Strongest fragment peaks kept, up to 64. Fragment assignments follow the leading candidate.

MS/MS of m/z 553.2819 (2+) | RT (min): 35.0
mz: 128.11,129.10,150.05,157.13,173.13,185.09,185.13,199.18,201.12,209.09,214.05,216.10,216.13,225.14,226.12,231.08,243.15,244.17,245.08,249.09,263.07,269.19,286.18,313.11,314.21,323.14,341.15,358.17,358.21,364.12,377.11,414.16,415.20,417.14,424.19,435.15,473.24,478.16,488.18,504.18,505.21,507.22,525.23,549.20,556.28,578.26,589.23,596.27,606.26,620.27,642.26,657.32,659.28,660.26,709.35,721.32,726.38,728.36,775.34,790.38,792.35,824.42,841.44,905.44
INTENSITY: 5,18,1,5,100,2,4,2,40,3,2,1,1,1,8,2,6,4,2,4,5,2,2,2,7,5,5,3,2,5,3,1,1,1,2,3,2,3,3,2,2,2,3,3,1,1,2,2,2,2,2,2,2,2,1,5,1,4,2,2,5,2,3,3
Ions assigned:
244.17  y2
358.21  y3
473.24  y4
620.27  y5
721.32  y6
792.35  y7
905.44  y8
201.12  b2
314.21  b3
657.32  y6-CH4SO
728.36  y7-CH4SO
775.34  y7-NH3
841.44  y8-CH4SO
173.13  a2
157.13  int LA-CO
185.13  int LA
231.08  int TM[Oxidation]-H2O
243.15  int NK
249.09  int TM[Oxidation]
263.07  int M[Oxidation]D
286.18  int LAT
358.17  int DNK
364.12  int TM[Oxidation]D
377.11  int M[Oxidation]DN
435.15  int ATM[Oxidation]D
478.16  int TM[Oxidation]DN
505.21  int M[Oxidation]DNK
Candidates, best first: {"SLLATM[Oxidation]DNKP": "99%"}
Mods: oxidation on M6; Molecular formula: C46H80N12O17S; Bond coverage: 7 of 9; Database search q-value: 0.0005; Measured neutral mass: 1104.549 Da; Termini: one end was not made by the enzyme; Stretches of unproven order: S1-L2, K9-P10

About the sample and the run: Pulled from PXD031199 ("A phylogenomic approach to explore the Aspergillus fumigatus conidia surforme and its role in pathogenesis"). The sample: material: conidial surface peptides (trypsin shaving); medium: potato dextrose agar. Enzymatic digestion was performed using trypsin. Tandem mass spectra were obtained on Q Exactive HF.